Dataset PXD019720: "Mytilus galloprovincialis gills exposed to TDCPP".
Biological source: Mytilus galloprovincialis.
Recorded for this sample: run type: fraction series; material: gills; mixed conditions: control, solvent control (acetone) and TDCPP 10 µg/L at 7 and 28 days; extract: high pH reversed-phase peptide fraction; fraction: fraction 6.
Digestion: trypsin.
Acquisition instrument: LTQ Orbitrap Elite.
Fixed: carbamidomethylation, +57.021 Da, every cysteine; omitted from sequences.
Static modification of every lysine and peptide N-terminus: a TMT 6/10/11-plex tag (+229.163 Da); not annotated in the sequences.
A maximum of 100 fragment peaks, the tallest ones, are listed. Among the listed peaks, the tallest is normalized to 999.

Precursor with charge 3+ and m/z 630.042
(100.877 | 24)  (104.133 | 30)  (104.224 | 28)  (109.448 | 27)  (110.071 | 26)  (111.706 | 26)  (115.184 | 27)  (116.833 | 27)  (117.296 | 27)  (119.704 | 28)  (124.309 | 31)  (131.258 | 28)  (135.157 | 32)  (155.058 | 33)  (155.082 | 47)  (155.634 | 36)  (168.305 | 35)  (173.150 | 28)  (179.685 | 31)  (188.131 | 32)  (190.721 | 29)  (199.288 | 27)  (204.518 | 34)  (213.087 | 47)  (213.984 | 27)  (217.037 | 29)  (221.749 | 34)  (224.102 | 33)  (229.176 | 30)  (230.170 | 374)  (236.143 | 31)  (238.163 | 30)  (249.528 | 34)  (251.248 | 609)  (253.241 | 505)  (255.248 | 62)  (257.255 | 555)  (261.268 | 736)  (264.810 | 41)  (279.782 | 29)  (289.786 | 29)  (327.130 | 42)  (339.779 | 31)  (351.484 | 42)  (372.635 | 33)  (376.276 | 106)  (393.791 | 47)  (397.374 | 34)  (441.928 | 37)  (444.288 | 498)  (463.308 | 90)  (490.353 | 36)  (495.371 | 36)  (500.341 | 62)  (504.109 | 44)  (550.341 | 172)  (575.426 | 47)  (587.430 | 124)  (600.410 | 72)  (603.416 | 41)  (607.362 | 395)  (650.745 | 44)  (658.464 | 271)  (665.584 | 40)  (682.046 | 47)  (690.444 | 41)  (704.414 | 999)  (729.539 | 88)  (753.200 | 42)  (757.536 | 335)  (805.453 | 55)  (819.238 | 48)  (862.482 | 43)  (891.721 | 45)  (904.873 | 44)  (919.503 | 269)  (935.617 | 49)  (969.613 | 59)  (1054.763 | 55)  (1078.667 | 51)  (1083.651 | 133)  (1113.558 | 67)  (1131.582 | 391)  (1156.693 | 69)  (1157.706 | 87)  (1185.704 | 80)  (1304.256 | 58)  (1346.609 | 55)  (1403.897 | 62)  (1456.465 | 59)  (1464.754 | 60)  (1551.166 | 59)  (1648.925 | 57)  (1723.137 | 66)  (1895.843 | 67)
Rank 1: KAVPDGGTPGSSK (prob. 99%)
Modified residues: only the fixed ones; Molecular formula: C74[13C]12H145N18[15N]3O25; Calculated mass: 1887.1034 Da; Explained intensity: 40%; Backbone bonds with an ion: 11 of 12; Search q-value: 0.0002; From protein: vesicle-fusing ATPase (MGAL_10B041428, A0A8B6GF72); Residues: 96-108; Organism: Mytilus galloprovincialis; Stretches of unproven order: P4-D5
Annotated peaks:
704.414,y5
607.362,y4
1131.582,y10
230.170,whole tag
757.536,b3
658.464,b2
919.503,y8
550.341,y3
1083.651,b7
587.430,b1
376.276,y1
463.308,y2
729.539,a3
969.613,b5
805.453,y6
862.482,y7
327.130,int(PDGG)